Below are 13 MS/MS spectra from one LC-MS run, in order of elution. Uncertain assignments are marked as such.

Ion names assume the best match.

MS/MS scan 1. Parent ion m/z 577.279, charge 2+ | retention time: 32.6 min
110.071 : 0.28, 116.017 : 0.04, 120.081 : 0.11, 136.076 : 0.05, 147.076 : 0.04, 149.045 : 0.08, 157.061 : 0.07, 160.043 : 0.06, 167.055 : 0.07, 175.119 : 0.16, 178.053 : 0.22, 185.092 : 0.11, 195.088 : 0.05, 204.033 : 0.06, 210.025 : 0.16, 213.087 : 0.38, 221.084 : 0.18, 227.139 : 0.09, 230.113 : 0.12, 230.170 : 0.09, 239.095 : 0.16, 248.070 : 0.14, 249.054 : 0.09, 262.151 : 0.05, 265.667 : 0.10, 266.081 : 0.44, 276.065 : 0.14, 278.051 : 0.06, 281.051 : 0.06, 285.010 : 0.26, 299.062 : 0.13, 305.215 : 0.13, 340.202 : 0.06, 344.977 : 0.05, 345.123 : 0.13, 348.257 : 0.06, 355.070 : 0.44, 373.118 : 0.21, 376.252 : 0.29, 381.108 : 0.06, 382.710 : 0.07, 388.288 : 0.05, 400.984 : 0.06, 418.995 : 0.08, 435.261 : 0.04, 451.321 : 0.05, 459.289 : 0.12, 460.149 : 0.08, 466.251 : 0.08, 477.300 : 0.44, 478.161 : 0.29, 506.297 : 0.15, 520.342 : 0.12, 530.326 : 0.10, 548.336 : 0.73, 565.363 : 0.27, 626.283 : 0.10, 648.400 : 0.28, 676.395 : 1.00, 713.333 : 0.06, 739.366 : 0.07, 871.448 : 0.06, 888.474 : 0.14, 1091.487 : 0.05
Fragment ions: 185.092 = internal PD-CO | 213.087 = internal PD | 248.070 = y2-H2O | 266.081 = y2 | 276.065 = internal DC[+57.0215] | 305.215 = intact tag | 348.257 = a1 | 373.118 = internal PDC[+57.0215] | 376.252 = b1 | 381.108 = y3 | 459.289 = b2-H2O | 460.149 = y4-H2O | 477.300 = b2 | 478.161 = y4 | 520.342 = a3 | 530.326 = b3-H2O | 548.336 = b3 | 648.400 = a4 | 676.395 = b4 | 871.448 = b6-NH3 | 888.474 = b6
Putative peptide: [+304.2071]-ATAQPDC[+57.0215]S
P(correct): 99%
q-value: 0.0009 | Taxon: Mus musculus | Neutral mass: 1152.543 Da

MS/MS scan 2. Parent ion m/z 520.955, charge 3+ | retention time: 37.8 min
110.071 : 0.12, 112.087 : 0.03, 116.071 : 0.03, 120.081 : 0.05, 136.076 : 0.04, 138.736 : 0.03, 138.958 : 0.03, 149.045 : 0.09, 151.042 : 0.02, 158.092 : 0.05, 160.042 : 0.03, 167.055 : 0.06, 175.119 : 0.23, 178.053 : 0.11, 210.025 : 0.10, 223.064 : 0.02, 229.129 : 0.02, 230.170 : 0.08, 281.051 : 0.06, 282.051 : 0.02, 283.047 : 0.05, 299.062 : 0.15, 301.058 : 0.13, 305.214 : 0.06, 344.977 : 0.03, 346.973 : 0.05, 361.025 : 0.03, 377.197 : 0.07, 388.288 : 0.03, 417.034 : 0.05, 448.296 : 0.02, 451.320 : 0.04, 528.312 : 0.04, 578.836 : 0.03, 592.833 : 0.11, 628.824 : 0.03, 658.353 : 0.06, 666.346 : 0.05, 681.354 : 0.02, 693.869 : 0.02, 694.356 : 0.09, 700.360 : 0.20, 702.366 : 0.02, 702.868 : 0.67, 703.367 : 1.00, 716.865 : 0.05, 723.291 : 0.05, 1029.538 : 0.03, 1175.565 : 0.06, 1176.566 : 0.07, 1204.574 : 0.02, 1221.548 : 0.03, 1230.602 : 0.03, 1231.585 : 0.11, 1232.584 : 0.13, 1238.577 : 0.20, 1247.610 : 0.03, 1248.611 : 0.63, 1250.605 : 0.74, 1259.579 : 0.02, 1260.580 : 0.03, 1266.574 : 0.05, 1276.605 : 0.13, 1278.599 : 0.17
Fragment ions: 112.087 = imm R-NH3 | 158.092 = y1-NH3 | 175.119 = y1 | 229.129 = y2-NH3 | 305.214 = intact tag | 377.197 = y3 | 448.296 = b3²⁺ | 528.312 = b4²⁺ | 592.833 = b5²⁺ | 658.353 = b6²⁺ | 693.869 = b7²⁺ | 723.291 = y6
Putative peptide: [+304.2071]-TK[+304.2071]GC[+57.0215]EMAR
P(correct): 90%
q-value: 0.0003 | Taxon: Mus musculus | Neutral mass: 1559.843 Da

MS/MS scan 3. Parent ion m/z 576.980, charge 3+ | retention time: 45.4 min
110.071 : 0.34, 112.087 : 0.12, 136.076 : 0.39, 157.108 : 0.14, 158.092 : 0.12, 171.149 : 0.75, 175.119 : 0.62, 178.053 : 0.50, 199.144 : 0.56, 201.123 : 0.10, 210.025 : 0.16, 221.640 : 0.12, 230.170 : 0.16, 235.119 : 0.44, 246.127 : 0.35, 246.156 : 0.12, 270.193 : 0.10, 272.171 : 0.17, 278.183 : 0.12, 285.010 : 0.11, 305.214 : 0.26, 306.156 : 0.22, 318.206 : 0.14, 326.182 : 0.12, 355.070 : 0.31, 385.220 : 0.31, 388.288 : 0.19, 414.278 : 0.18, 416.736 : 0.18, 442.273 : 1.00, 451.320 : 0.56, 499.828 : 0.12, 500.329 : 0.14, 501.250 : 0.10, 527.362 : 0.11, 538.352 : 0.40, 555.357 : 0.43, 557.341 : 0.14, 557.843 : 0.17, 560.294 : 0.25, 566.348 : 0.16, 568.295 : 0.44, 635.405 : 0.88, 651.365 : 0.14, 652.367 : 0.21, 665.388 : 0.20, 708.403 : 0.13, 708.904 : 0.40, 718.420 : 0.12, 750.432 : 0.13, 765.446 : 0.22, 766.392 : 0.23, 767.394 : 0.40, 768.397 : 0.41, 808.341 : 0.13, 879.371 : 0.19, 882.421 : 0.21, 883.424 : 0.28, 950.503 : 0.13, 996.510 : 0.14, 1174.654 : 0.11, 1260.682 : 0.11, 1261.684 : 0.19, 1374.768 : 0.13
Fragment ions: 110.071 = imm H | 136.076 = imm Y | 221.640 = b1²⁺ | 278.183 = b2²⁺ | 305.214 = intact tag | 318.206 = y3²⁺ | 414.278 = a1 | 416.736 = b4²⁺ | 442.273 = b1 | 451.320 = y1 | 527.362 = a2 | 538.352 = y2 | 555.357 = b2 | 635.405 = y3 | 718.420 = b3 | 750.432 = y4
Putative peptide: [+304.2071]-HIYNM[+15.9949]DPSK[+304.2071]
P(correct): 99%
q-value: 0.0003 | Taxon: Mus musculus | Neutral mass: 1727.918 Da

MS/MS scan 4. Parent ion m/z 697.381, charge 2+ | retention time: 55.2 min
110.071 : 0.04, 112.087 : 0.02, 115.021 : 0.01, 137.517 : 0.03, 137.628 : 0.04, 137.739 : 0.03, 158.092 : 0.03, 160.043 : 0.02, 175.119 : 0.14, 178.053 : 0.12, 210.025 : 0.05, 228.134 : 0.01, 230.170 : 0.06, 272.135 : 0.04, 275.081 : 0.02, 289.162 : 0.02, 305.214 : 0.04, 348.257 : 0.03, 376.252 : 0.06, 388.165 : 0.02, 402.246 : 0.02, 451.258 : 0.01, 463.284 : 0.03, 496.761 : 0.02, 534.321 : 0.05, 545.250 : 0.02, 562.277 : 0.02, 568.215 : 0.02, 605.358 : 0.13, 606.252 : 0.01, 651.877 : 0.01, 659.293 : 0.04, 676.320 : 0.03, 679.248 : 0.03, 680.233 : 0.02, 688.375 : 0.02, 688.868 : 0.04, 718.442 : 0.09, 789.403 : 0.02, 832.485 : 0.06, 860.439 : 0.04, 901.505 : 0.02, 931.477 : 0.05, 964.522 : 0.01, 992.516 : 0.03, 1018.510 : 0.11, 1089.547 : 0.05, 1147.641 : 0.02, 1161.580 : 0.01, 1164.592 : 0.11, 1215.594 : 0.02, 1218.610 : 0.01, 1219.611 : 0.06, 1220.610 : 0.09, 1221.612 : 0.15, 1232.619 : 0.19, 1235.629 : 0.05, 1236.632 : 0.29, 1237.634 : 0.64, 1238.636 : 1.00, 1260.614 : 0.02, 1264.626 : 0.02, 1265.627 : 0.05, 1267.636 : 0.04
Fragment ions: 112.087 = imm R-NH3 | 158.092 = y1-NH3 | 175.119 = y1 | 272.135 = y2-NH3 | 289.162 = y2 | 305.214 = intact tag | 348.257 = a1 | 376.252 = b1 | 388.165 = internal LNC[+57.0215] | 402.246 = y3 | 463.284 = b2 | 534.321 = b3 | 545.250 = y4-NH3 | 562.277 = y4 | 605.358 = b4 | 659.293 = y5-NH3 | 676.320 = y5 | 688.375 = parent-H2O²⁺ | 688.868 = parent-NH3²⁺ | 718.442 = b5 | 789.403 = y6 | 832.485 = b6 | 860.439 = y7 | 931.477 = y8 | 964.522 = a7 | 992.516 = b7 | 1018.510 = y9
Putative peptide: [+304.2071]-ASAALNC[+57.0215]LNR
P(correct): 99%
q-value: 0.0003 | Taxon: Mus musculus | Neutral mass: 1392.747 Da

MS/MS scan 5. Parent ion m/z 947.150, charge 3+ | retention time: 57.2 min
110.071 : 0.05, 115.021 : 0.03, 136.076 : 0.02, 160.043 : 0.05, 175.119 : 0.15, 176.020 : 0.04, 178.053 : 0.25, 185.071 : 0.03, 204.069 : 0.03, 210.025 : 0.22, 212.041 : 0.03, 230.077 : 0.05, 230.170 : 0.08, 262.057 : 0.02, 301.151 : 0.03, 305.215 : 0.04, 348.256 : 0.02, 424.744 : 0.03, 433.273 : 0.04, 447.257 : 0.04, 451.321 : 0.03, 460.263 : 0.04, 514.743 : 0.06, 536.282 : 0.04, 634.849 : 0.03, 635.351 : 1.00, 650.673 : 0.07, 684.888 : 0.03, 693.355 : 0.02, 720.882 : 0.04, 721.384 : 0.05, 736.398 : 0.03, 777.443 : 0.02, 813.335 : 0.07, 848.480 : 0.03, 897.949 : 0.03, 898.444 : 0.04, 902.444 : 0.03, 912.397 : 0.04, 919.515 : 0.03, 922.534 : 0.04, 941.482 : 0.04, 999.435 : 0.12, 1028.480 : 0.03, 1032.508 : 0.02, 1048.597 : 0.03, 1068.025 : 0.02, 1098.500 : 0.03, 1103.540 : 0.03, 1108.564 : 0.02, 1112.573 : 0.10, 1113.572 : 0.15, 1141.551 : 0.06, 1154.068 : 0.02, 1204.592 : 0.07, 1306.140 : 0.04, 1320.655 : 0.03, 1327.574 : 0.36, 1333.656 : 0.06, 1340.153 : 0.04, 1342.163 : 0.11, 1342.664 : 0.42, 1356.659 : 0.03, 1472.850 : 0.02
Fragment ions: 175.119 = y1 | 305.215 = intact tag | 433.273 = b1 | 693.355 = y17²⁺ | 777.443 = b5 | 848.480 = b6 | 919.515 = b7 | 941.482 = parent-NH3³⁺ | 1141.551 = y15-NH3
Putative peptide: [+304.2071]-QTTAAAAATFSEQVGGGSGGAGRGGAAAR
P(correct): 60%
Neutral mass: 2838.428 Da

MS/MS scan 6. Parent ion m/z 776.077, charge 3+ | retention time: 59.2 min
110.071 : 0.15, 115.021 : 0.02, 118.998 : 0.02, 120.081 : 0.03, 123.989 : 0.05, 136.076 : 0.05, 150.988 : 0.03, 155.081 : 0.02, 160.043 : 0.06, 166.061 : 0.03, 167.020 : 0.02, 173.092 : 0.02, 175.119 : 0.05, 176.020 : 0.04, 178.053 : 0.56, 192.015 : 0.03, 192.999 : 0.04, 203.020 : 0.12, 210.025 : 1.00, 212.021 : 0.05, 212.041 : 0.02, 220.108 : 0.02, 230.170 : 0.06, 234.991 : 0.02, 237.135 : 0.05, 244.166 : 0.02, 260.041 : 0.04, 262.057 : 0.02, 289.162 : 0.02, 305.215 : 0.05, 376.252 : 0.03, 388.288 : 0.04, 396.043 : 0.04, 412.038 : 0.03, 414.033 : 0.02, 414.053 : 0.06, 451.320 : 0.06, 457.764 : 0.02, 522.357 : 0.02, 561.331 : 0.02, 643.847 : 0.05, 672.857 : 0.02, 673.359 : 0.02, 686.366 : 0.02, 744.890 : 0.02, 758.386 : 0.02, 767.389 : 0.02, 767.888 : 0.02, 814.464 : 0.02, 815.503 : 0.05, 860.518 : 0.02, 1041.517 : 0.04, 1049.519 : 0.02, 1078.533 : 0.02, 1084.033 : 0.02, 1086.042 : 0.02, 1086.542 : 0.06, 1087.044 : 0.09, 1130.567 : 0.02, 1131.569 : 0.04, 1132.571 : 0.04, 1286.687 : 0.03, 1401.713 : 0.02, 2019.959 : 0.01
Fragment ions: 120.081 = imm F | 136.076 = imm Y | 305.215 = intact tag | 376.252 = b1 | 451.320 = y1 | 457.764 = y4²⁺ | 561.331 = b3 | 643.847 = y8²⁺ | 1286.687 = y8
Putative peptide: [+304.2071]-AGQTTYNGVTDC[+57.0215]FRK[+304.2071]
P(correct): 90%
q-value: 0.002 | Taxon: Mus musculus | Neutral mass: 2325.209 Da

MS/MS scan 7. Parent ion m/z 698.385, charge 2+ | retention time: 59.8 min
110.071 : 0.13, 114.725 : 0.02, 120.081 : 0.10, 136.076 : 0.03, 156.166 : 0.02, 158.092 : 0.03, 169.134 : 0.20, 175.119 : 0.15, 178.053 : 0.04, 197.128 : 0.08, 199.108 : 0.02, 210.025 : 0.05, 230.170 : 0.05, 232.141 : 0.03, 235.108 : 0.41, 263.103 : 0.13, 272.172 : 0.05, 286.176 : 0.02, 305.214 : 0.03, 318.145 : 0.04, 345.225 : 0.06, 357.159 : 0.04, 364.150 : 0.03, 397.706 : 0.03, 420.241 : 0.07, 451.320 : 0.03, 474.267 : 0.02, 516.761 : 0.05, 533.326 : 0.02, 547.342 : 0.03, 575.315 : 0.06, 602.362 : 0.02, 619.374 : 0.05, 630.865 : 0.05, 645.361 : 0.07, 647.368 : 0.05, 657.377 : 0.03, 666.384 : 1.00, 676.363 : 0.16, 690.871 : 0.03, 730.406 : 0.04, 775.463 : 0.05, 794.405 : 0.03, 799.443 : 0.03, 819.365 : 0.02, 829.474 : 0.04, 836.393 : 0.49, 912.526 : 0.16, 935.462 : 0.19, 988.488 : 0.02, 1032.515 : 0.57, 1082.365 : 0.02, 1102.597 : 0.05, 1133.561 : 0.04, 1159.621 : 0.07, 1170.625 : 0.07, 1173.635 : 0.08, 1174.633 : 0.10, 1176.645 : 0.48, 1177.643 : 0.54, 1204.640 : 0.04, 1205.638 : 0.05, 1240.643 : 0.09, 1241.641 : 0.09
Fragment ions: 158.092 = y1-NH3 | 175.119 = y1 | 305.214 = intact tag | 420.241 = b1 | 533.326 = b2 | 602.362 = y6 | 619.374 = a3 | 647.368 = b3 | 666.384 = parent-CH4SO²⁺ | 730.406 = b4-CH4SO | 794.405 = b4 | 799.443 = y8-CH4SO | 829.474 = b5-CH4SO | 912.526 = y9-CH4SO
Putative peptide: [+304.2071]-DLNM[+15.9949]VVSAAR
P(correct): 90%
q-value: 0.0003 | Taxon: Mus musculus | Neutral mass: 1394.755 Da

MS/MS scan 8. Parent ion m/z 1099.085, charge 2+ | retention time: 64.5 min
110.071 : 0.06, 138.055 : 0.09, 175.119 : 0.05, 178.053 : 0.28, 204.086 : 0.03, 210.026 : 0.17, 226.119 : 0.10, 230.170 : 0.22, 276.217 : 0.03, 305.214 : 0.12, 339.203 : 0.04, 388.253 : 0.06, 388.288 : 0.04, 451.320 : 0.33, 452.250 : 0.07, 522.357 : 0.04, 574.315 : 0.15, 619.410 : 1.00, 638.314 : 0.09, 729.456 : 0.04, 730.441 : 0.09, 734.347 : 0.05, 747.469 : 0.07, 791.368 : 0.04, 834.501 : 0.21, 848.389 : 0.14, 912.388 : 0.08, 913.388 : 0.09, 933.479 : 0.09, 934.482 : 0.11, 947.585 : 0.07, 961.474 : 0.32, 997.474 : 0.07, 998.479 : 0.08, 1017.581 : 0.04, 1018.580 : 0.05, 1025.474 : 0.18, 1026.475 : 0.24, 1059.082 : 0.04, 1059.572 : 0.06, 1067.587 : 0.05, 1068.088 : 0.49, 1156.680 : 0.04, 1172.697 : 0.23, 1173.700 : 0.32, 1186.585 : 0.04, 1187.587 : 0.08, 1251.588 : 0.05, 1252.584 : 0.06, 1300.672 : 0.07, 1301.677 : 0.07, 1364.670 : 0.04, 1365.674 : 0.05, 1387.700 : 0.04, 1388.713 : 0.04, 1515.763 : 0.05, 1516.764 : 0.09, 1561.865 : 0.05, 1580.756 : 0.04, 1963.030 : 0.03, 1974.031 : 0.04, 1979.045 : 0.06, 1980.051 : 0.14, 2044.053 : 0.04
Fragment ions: 305.214 = intact tag | 339.203 = internal LPQ | 451.320 = y1 | 452.250 = b1 | 522.357 = y2 | 574.315 = b3-CH4SO | 619.410 = y3 | 638.314 = b3 | 729.456 = y4-H2O | 730.441 = y4-NH3 | 734.347 = b4-CH4SO | 747.469 = y4 | 791.368 = b5-CH4SO | 834.501 = y5 | 848.389 = b6-CH4SO | 912.388 = b6 | 913.388 = b6+i | 947.585 = y6 | 961.474 = b7-CH4SO | 997.474 = a7 | 998.479 = a7+i | 1025.474 = b7 | 1172.697 = y8 | 1173.700 = y8+i | 1186.585 = b9-CH4SO
Putative peptide: [+304.2071]-M[+15.9949]ADC[+57.0215]GGLPQISQPAK[+304.2071]
P(correct): 99%
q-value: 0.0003 | Taxon: Mus musculus | Neutral mass: 2196.155 Da

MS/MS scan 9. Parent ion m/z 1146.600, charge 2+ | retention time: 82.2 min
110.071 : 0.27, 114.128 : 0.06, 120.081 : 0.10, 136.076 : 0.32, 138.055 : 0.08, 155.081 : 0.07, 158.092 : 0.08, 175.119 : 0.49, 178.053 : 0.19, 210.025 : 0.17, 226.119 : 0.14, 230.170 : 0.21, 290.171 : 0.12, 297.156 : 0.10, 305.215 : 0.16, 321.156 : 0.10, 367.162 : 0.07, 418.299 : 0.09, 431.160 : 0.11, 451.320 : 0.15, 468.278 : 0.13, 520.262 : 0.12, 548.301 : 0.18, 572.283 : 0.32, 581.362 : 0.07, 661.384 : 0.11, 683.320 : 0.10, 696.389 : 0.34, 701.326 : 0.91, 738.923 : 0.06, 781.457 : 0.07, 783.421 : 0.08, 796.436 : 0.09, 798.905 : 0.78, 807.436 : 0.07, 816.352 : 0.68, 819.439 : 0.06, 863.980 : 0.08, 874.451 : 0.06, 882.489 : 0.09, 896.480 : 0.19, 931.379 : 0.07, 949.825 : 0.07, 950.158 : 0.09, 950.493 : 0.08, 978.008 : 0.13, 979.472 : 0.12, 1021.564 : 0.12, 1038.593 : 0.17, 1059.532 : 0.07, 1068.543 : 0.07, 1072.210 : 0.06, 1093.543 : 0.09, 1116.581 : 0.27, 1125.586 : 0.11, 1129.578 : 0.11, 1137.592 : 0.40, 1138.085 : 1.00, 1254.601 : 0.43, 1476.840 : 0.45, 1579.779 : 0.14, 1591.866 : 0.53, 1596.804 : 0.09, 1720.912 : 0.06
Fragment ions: 136.076 = imm Y | 158.092 = y1-NH3 | 175.119 = y1 | 305.215 = intact tag | 321.156 = y2-NH3 | 468.278 = b1 | 572.283 = y4 | 581.362 = b2 | 683.320 = y5-H2O | 696.389 = b3 | 701.326 = y5 | 738.923 = b10²⁺ | 783.421 = b4 | 796.436 = b11²⁺ | 798.905 = y13²⁺ | 816.352 = y6 | 882.489 = b5 | 896.480 = b13²⁺ | 931.379 = y7 | 978.008 = b14²⁺ | 1021.564 = b6-NH3 | 1038.593 = b6 | 1059.532 = b15²⁺ | 1137.592 = parent-H2O²⁺ | 1138.085 = parent-NH3²⁺ | 1254.601 = y10 | 1476.840 = b10 | 1579.779 = y13-NH3 | 1591.866 = b11 | 1596.804 = y13 | 1720.912 = b12
Putative peptide: [+304.2071]-YLDSVRPLLDDEAYYR
P(correct): 99%
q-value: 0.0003 | Taxon: Mus musculus | Neutral mass: 2291.185 Da

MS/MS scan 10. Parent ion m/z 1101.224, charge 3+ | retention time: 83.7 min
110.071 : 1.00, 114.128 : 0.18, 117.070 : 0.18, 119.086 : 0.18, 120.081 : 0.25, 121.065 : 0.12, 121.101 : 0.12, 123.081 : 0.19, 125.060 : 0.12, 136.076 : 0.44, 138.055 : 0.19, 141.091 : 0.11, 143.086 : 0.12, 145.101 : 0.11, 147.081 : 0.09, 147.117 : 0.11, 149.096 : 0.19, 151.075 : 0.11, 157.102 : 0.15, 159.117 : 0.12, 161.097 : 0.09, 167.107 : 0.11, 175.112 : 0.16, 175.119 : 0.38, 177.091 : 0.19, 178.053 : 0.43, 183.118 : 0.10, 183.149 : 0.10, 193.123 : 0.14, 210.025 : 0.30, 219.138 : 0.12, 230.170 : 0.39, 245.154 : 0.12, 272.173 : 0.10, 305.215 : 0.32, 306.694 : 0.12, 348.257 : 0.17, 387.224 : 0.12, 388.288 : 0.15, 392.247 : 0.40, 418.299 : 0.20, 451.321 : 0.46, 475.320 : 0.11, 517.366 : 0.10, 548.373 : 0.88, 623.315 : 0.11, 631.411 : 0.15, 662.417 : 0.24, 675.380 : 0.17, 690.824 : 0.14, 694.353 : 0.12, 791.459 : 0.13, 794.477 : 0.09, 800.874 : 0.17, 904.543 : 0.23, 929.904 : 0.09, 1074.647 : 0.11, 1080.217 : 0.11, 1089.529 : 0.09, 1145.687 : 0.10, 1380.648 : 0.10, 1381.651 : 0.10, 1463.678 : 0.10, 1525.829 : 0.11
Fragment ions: 110.071 = imm H | 136.076 = imm Y | 305.215 = intact tag | 387.224 = y4-H2O²⁺ | 392.247 = b1 | 451.321 = y1 | 548.373 = y2 | 662.417 = y3 | 675.380 = b3 | 791.459 = y4 | 904.543 = y5 | 1074.647 = y7 | 1145.687 = y8 | 1380.648 = b9 | 1381.651 = b9+i | 1463.678 = b10-CH4SO
Putative peptide: [+304.2071]-SPWSM[+15.9949]DENLM[+15.9949]HISYEAGILENPK[+304.2071]
P(correct): 90%
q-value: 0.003 | Taxon: Mus musculus | Neutral mass: 3300.650 Da

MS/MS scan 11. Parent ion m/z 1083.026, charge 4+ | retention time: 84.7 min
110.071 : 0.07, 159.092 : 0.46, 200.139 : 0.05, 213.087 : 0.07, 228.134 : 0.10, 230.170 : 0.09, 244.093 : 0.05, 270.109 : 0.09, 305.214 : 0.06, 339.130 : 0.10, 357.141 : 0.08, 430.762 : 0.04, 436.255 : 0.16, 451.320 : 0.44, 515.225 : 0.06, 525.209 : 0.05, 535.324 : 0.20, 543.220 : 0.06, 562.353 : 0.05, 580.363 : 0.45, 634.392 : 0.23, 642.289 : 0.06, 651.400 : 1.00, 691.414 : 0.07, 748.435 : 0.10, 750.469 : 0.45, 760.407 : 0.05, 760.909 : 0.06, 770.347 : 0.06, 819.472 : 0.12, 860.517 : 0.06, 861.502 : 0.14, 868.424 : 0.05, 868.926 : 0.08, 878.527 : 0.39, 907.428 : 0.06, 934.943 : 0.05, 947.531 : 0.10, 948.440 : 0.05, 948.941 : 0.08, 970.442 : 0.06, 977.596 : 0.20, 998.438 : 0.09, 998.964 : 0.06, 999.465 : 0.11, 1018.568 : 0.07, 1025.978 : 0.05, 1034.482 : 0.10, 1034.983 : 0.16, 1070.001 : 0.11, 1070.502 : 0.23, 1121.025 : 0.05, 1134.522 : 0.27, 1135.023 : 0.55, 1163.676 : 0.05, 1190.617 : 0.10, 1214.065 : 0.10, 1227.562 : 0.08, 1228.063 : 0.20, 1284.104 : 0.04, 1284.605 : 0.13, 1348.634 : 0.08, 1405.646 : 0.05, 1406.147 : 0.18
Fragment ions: 110.071 = imm H | 159.092 = imm W | 200.139 = internal VQ-CO | 213.087 = internal DP | 228.134 = internal VQ | 244.093 = internal QD | 270.109 = internal PDG | 305.214 = intact tag | 357.141 = internal PDGS | 430.762 = y5-H2O²⁺ | 436.255 = b1 | 451.320 = y1 | 535.324 = b2 | 543.220 = internal PDGSW | 562.353 = y2-H2O | 580.363 = y2 | 634.392 = b3 | 642.289 = internal PDGSWV | 651.400 = y3 | 691.414 = b4 | 748.435 = b5 | 750.469 = y4 | 760.407 = y11²⁺ | 760.909 = y11²⁺+i | 819.472 = b6 | 860.517 = y5-H2O | 861.502 = y5-NH3 | 868.424 = b15²⁺ | 868.926 = b15²⁺+i | 878.527 = y5 | 947.531 = b7 | 948.440 = b16²⁺ | 948.941 = b16²⁺+i | 977.596 = y6 | 998.964 = b17²⁺ | 999.465 = b17²⁺+i | 1018.568 = b8 | 1025.978 = b18-NH3²⁺ | 1034.482 = b18²⁺ | 1034.983 = b18²⁺+i | 1070.001 = b19²⁺ | 1070.502 = b19²⁺+i | 1134.522 = b20²⁺ | 1135.023 = b20²⁺+i | 1163.676 = y7 | 1190.617 = b10 | 1227.562 = b21²⁺ | 1228.063 = b21²⁺+i | 1284.104 = b22²⁺ | 1284.605 = b22²⁺+i | 1405.646 = b24²⁺
Putative peptide: [+304.2071]-MVVGGAQAGDSGTYHC[+57.0215]TAAEWIQDPDGSWVQVAEK[+304.2071]
P(correct): 99%
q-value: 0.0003 | Taxon: Mus musculus | Neutral mass: 4328.075 Da

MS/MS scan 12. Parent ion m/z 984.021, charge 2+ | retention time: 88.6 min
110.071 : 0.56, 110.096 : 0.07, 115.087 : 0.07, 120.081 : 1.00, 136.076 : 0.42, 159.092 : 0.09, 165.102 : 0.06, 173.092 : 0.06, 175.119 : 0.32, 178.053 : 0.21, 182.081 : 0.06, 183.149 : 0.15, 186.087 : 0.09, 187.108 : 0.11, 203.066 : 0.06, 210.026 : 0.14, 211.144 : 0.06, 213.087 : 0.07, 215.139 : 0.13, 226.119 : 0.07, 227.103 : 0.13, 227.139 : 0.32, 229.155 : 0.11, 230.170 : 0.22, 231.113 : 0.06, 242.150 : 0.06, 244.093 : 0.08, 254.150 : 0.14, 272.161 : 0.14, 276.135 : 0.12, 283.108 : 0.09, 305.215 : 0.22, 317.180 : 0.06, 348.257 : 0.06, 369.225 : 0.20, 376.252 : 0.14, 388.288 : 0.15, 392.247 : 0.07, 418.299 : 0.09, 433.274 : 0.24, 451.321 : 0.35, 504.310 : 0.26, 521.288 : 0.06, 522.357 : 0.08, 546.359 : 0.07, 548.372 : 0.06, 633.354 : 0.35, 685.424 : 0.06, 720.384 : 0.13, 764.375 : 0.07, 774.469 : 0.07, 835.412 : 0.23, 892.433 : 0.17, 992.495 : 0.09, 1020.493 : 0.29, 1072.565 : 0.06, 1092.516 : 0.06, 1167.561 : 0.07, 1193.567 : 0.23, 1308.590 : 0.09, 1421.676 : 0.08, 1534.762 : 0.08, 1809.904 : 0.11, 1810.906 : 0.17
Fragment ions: 175.119 = y1 | 305.215 = intact tag | 433.274 = b1 | 546.359 = b2 | 774.469 = b4 | 1092.516 = y9 | 1193.567 = y10 | 1308.590 = y11 | 1421.676 = y12 | 1534.762 = y13
Putative peptide: [+304.2071]-QLLDTIAAC[+57.0215]EEMLR
P(correct): 90%
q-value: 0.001 | Neutral mass: 1966.027 Da

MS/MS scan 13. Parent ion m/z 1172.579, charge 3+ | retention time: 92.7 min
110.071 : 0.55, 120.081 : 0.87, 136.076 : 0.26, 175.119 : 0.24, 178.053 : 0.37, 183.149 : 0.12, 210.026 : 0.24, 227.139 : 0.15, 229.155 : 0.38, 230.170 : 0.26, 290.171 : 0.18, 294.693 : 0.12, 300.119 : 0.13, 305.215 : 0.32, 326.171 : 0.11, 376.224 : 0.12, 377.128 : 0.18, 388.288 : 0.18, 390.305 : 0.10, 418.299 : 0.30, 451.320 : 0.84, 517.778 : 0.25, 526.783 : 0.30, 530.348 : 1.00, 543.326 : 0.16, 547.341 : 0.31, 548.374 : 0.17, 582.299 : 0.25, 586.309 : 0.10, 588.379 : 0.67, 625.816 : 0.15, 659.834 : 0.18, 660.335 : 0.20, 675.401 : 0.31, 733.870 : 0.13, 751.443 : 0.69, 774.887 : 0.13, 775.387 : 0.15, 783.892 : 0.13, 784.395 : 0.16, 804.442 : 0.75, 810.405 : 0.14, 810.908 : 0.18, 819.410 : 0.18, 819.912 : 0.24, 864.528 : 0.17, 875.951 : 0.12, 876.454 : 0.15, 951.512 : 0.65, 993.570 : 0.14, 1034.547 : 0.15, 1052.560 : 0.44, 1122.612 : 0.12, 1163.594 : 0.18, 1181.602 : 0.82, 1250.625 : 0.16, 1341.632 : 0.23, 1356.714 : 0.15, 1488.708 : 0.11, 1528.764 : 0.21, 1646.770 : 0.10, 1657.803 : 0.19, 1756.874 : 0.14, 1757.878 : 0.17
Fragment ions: 110.071 = imm H | 120.081 = imm F | 136.076 = imm Y | 294.693 = y2²⁺ | 305.215 = intact tag | 376.224 = y3²⁺ | 390.305 = a1 | 418.299 = b1 | 451.320 = y1 | 547.341 = b2 | 588.379 = y2 | 675.401 = b3 | 751.443 = y3 | 804.442 = b4 | 864.528 = y4 | 951.512 = b5 | 993.570 = y5 | 1034.547 = b6-H2O | 1052.560 = b6 | 1122.612 = y6 | 1163.594 = b7-H2O | 1181.602 = b7 | 1341.632 = b8 | 1356.714 = y8 | 1488.708 = b9 | 1528.764 = y10 | 1646.770 = b11 | 1657.803 = y11 | 1756.874 = y12 | 1757.878 = y12+i
Putative peptide: [+304.2071]-LEQEFTEC[+57.0215]FSAIVEGDSFEEIYHK[+304.2071]
P(correct): 99%
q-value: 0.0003 | Taxon: Mus musculus | Neutral mass: 3514.715 Da

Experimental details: The study's record names Acyrthosiphon pisum and Mus musculus. Recorded for this sample: material: tissue membrane protein fraction (pooled TMT mix of six tissues); tmt channels: kidney, heart, brain, liver, brown adipose tissue, white adipose tissue (2 replicates each), tissue mixture; extract: SDC-ACE enriched de-palmitoylated peptides; method: TMTpro labelling, high pH RP fractionation, Orbitrap Exploris 480, HCD; fraction: high pH fraction 05. Digestion enzyme: trypsin. Fragmentation by HCD.